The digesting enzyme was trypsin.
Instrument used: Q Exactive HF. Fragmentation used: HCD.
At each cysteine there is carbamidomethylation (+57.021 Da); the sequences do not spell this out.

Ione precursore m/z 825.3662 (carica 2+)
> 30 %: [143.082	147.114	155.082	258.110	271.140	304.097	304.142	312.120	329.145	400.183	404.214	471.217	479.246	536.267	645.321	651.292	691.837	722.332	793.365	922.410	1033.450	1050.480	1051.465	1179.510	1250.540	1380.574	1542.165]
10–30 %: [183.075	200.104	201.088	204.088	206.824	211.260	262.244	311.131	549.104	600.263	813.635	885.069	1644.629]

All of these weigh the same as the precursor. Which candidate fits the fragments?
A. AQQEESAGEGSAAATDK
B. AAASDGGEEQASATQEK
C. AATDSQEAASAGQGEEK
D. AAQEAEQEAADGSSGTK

Final answer: D, AAQEAEQEAADGSSGTK. The number of matched b and y ions is 2 for A, 3 for B, 2 for C and 15 for D.

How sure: 99%
Peak identities:
143.082  b2
147.114  y1
183.075  internal-EA-H2O
200.104  internal-AQ
201.088  internal-EA
258.110  internal-QE
271.140  b3
329.145  internal-AQE
400.183  b4
471.217  b5
479.246  y5
536.267  y6
600.263  b6
651.292  y7
722.332  y8
793.365  y9
922.410  y10
1033.450  y11-NH3
1050.480  y11
1179.510  y12
1250.540  y13